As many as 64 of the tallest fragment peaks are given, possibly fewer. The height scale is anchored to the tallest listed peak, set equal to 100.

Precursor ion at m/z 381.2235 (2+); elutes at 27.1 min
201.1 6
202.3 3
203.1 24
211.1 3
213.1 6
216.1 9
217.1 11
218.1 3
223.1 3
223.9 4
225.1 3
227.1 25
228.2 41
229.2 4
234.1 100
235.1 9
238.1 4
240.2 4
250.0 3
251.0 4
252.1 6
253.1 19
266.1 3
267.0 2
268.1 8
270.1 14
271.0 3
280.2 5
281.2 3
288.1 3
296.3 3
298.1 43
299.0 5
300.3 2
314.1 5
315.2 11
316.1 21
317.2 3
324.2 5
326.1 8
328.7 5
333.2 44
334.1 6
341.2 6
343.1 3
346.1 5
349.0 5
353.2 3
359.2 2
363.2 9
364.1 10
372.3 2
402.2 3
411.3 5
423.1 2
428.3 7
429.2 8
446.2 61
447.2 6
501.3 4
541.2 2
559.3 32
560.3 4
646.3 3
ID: DSLLVKS
Confidence in the match: 0.99
Modifications: none
Molecular formula: C33H60N8O12
Calculated monoisotopic mass: 760.4331 Da
Matched intensity: 58%
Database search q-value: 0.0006
Protein: High-affinity zinc uptake system protein ZnuA (znuA, O34966)
Organism: Bacillus subtilis
Observed mass: 760.432 Da
Annotation:
  203.1 b2
  216.1 y2-18
  217.1 y2-17
  234.1 y2
  288.1 a3
  298.1 b3-18
  315.2 y3-18
  316.1 b3
  333.2 y3
  411.3 b4-18
  428.3 y4-18
  429.2 b4
  446.2 y4
  447.2 y4 iso1
  559.3 y5
  560.3 y5 iso1
  646.3 y6

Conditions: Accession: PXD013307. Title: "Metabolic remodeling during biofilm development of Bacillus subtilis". The sample derives from Bacillus subtilis subsp. subtilis NCIB 3610 = ATCC 6051 = DSM 10. Sample details: strain: NCIB 3610; material: pellicle biofilm cells; time: 32 h. Cleaved with trypsin. Fragmentation | HCD. Fragment m/z values are accurate only to about 0.5.